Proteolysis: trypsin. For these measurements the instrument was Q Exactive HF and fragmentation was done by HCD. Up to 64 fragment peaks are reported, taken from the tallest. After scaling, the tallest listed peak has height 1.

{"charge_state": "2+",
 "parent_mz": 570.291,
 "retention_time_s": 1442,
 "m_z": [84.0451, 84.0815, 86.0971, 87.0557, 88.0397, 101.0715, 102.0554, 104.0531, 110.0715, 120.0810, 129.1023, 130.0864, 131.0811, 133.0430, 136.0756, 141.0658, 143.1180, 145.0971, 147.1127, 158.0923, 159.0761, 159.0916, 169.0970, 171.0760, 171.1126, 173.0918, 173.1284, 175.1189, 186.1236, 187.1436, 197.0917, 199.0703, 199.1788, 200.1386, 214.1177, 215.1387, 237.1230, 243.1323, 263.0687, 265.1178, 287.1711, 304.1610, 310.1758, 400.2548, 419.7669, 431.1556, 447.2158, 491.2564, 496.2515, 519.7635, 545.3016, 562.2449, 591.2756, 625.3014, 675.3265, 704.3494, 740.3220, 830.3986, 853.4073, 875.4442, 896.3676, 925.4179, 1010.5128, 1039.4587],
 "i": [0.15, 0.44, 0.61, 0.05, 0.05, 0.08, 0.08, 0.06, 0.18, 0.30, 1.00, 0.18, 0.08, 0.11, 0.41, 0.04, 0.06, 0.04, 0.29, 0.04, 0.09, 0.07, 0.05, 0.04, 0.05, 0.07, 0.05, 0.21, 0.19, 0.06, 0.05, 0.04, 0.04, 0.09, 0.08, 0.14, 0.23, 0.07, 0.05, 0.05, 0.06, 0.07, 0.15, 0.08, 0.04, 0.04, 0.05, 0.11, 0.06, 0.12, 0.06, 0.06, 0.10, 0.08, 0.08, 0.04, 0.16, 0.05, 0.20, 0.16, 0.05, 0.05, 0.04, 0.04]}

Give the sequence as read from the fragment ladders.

Precursor m/z 570.291 at 2+ works out to 1138.567 Da neutral mass.

y series read C-terminus first; origin at water plus a proton (19.018):
y1 147.1127: +128.0949 = K
y2 310.1758: +163.0631 = Y
y3 496.2515: +186.0757 = W
y4 625.3014: +129.0499 = E
y5 740.3220: +115.0206 = D
y6 853.4073: +113.0853 = L/I
Spacing between the final y ion and MH+: 286.17 = an unread stretch

b ladder as read from the N-terminus, with a proton (1.007) as the base:
b2 159.0761: +158.0688 = possibly A + S, or G + T (order not shown)
b3 287.1711: +128.0950 = K
b4 400.2548: +113.0837 = L/I
b? 830.3986: +430.1438 = an unread stretch
Spacing between the final b ion and MH+ minus water: 291.17 = possibly K + Y (order not shown)

These steps get as far as <158.0688>KLDEWYK, leaving the gaps open. Read L as L or I.

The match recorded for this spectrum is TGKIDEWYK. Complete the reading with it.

158.0688: TG, 158.069 by calculation
Peptide mass: 1138.566 Da (calculated).

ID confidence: 0.99
Fragment ions:
147.1127  y1
310.1758  y2
496.2515  y3
625.3014  y4
740.3220  y5
853.4073  y6
491.2564  y7(2+)
519.7635  y8(2+)
159.0761  b2
287.1711  b3
400.2548  b4
830.3986  b7
129.1023  y1-H2O
130.0864  y1-NH3
141.0658  b2-H2O
131.0811  a2
431.1556  DEW internal
84.0451  E-H2O immonium
84.0815  K-NH3 immonium
86.0971  L/I immonium
88.0397  D immonium
102.0554  E immonium
136.0756  Y immonium
159.0916  W immonium